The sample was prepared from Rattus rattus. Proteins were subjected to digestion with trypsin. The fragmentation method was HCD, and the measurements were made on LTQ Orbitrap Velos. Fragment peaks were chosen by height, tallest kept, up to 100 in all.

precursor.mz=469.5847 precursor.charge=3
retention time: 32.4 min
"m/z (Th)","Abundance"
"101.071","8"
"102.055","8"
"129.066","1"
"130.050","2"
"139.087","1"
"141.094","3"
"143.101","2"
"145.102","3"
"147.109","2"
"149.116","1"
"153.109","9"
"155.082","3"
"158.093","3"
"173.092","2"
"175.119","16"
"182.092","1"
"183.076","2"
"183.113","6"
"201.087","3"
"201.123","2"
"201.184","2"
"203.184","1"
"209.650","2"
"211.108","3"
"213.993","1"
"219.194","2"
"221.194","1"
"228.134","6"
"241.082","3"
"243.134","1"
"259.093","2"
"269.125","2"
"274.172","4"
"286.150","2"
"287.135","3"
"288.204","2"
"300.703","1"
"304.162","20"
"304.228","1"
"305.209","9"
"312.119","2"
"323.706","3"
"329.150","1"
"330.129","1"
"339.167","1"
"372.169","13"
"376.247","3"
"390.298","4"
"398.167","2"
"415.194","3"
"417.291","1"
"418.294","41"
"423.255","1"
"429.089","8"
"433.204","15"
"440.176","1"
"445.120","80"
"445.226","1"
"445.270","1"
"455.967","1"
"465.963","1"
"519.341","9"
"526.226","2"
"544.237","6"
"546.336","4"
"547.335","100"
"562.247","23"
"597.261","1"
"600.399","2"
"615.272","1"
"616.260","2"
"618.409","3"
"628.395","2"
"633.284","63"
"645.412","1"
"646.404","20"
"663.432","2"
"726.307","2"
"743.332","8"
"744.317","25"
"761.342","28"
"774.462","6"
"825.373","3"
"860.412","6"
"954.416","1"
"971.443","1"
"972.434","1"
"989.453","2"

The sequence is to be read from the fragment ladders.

From precursor m/z 469.5847 and charge 3+, the neutral mass comes to 1405.732 Da.

With water plus a proton (19.018) as the starting point, the y ladder from the C-terminus reads:
y1 175.119: +156.101 = R
y2 304.162: +129.043 = E
y3 433.204: +129.042 = E
y4 562.247: +129.043 = E
y5 633.284: +71.037 = A
y6 761.342: +128.058 = Q
y7 860.412: +99.070 = V
y8 989.453: +129.041 = E
Interval from the last y ion to the full peptide (MH+): 417.29 = L/I with the terminal +304.21

b-ion series, N-terminus onward, starting at 1.007 (a proton):
b1 418.294: +417.287 = L/I with the terminal +304.21
b2 547.335: +129.041 = E
b3 646.404: +99.069 = V
b4 774.462: +128.058 = Q

Answer: the peptide is [+304.2054]-LEVQAEEER, with calculated mass 1405.736 Da. The steps do not tell L from I, so the letters chosen there are not shown by the ladders.

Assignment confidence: 0.99
Peak annotations: 547.335 = b2, 633.284 = y5, 418.294 = b1, 761.342 = y6, 744.317 = y6-NH3, 562.247 = y4, 304.162 = y2, 646.404 = b3, 175.119 = y1, 433.204 = y3, 372.169 = y6-H2O 2+, 519.341 = a2, 305.209 = intact tag, 102.055 = immonium E, 743.332 = y6-H2O, 101.071 = immonium Q, 860.412 = y7, 774.462 = b4, 228.134 = internal VQ, 544.237 = y4-H2O, 390.298 = a1, 618.409 = a3, 241.082 = internal EE-H2O, 201.087 = internal AE, 415.194 = y3-H2O, 158.093 = y1-NH3, 287.135 = y2-NH3, 183.076 = internal AE-H2O, 173.092 = internal AE-CO, 628.395 = b3-H2O, 259.093 = internal EE, 616.260 = y5-NH3, 286.150 = y2-H2O, 312.119 = internal AEE-H2O, 989.453 = y8, 615.272 = y5-H2O, 971.443 = y8-H2O, 972.434 = y8-NH3, 330.129 = internal AEE, 329.150 = internal QAE